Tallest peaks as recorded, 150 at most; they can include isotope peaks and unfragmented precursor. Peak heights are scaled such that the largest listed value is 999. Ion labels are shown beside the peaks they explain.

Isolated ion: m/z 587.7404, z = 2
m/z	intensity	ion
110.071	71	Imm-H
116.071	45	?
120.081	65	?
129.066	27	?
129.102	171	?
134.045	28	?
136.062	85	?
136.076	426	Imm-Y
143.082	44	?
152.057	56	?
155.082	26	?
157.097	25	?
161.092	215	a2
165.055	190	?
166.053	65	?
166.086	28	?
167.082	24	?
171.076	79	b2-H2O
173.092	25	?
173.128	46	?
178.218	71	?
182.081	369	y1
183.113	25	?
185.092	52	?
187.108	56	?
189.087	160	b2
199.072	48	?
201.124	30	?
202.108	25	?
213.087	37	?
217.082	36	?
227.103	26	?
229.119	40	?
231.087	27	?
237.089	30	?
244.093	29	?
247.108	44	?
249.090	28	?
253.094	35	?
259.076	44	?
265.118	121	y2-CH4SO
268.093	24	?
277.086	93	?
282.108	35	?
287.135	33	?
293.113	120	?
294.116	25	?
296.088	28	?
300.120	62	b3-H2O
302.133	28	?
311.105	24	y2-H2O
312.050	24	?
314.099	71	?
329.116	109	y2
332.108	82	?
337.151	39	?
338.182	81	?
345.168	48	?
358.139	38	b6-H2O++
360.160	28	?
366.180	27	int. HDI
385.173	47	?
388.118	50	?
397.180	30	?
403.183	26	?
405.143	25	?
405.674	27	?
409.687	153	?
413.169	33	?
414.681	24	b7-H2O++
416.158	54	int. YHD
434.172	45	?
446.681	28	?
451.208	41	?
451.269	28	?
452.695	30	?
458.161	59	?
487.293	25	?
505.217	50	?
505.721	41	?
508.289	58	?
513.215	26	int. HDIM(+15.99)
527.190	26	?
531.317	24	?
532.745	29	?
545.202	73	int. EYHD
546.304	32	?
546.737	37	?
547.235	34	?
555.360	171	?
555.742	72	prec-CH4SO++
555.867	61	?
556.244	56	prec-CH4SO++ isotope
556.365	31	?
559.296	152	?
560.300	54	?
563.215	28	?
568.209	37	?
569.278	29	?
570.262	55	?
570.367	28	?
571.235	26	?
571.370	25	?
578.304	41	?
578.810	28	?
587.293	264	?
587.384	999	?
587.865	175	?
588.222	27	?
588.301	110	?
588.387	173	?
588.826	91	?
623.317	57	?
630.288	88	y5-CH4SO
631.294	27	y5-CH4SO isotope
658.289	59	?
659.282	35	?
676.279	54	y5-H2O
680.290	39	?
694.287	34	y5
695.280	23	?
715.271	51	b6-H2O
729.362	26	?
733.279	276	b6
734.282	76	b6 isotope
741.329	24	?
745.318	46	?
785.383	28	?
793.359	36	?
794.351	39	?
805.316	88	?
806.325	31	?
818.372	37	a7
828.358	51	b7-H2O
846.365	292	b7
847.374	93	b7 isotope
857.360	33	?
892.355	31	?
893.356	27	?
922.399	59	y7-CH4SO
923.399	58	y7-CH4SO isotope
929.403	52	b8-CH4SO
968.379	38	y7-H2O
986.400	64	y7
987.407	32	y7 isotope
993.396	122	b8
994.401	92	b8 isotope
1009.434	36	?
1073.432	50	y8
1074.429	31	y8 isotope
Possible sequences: {"TSEYHDIM(+15.99)Y": 0.99}
Mods: oxidation on M8; Theoretical neutral mass: 1173.4648 Da; Precursor mass error: +1.2 ppm; Bond coverage: 6 of 8; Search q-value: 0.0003

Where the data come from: Source species: Homo sapiens. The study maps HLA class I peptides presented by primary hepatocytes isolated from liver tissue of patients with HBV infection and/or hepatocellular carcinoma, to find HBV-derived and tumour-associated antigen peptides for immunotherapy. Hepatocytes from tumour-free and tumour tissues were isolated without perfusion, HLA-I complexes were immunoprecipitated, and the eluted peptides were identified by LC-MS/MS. Experimental condition: extract: HLA-I bound peptides (immunoprecipitation). These are peptides measured without any protease digest. Fragmentation by HCD; spectra measured on Orbitrap Fusion Lumos.